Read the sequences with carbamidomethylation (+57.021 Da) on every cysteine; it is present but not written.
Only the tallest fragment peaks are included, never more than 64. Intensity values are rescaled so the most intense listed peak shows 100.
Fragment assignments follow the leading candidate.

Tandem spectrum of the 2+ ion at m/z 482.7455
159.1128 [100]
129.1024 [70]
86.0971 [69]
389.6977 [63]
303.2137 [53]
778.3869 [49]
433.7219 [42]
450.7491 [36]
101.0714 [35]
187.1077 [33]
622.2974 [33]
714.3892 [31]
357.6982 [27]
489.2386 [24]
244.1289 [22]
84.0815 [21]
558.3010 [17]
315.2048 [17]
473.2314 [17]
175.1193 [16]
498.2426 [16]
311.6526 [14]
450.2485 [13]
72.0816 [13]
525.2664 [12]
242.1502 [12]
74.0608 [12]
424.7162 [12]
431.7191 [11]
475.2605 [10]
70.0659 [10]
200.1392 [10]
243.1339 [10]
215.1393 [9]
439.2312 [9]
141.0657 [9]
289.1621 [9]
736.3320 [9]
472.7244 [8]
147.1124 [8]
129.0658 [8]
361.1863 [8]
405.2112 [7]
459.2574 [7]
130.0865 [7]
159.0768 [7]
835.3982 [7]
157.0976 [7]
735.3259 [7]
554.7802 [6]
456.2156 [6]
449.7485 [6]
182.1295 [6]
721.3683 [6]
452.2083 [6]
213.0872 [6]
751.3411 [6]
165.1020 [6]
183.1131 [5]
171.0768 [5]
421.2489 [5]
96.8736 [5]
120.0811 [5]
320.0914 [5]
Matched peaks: immonium V at 72.08 | immonium K-NH3 at 84.08 | a2 at 159.11 | y1 at 175.12 | b2 at 187.11 | b3 at 244.13 | y2 at 303.21 | y5 2+ at 311.65 | int(M[Oxidation]GD) at 320.09 | y7-CH4SO 2+ at 357.70 | y6 2+ at 361.19 | y7 2+ at 389.70 | y8 2+ at 439.23 | precursor-CH4SO 2+ at 450.75 | y4 at 475.26 | y5-CH4SO at 558.30 | y5 at 622.30 | y7-CH4SO at 714.39 | y6 at 721.37 | y7 at 778.39
Proposed sequence: SVGVM[Oxidation]GDKR [fairly high]
Mods: oxidation on M5
Mass error: -4.5 ppm
Intensity explained: 50%
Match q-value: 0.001
Residues the ladder does not order: G6-D7

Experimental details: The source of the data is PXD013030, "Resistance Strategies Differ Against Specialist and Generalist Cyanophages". The protein sample was treated with trypsin for digestion. Fragmentation by HCD; spectra measured on Q Exactive.